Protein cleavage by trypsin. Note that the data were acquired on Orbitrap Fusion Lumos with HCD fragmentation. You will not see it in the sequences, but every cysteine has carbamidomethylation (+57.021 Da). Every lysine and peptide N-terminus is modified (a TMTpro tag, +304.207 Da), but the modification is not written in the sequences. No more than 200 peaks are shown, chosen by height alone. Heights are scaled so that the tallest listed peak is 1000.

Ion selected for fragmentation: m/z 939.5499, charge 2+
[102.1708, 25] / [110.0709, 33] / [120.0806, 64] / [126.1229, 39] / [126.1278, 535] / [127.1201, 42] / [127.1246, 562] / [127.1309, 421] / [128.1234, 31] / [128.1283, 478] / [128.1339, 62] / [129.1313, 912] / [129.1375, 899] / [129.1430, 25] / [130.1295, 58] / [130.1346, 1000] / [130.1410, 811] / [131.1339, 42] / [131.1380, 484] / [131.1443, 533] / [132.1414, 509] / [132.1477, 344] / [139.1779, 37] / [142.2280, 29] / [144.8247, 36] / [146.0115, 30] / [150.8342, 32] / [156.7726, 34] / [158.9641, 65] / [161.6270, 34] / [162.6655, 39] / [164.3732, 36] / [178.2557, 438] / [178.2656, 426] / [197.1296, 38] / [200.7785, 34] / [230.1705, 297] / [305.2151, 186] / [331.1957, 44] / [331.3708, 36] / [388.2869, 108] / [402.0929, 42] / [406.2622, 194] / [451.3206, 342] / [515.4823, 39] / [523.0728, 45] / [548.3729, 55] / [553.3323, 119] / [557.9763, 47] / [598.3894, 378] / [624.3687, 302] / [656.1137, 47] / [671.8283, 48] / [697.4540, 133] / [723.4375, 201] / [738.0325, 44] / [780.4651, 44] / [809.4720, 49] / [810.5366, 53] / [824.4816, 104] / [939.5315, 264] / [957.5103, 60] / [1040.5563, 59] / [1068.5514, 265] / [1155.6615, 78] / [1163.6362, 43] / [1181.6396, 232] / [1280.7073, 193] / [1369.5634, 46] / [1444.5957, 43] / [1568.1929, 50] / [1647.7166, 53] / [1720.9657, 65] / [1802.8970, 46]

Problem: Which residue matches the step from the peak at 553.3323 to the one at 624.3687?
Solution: The gap amounts to 71.0364; the matching residue is alanine (A) at residue mass 71.0371.

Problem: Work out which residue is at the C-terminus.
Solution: Lysine, written K.

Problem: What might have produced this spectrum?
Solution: TFAVTDELVFK (99%)

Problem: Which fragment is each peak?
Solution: reporter ion 130.13, reporter ion 129.13, reporter ion 129.14, reporter ion 130.14, reporter ion 127.12, reporter ion 126.13, reporter ion 131.14, reporter ion 132.14, reporter ion 131.14, reporter ion 128.13, reporter ion 127.13, y2+ 598.39, reporter ion 132.15, y1+ 451.32, b3+ 624.37, b7+ 1068.55, b8+ 1181.64, b4+ 723.44, b1+ 406.26, b9+ 1280.71, intact tag 305.22, y3+ 697.45, b2+ 553.33, b5+ 824.48, y7+ 1155.66, imm F 120.08, reporter ion 128.13, a7+ 1040.56, reporter ion 130.13, y4+ 810.54, b8-H2O+ 1163.64, reporter ion 127.12, reporter ion 131.13, reporter ion 126.12, reporter ion 128.12, reporter ion 129.14

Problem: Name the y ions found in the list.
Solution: y1, y2, y3, y4 and y7.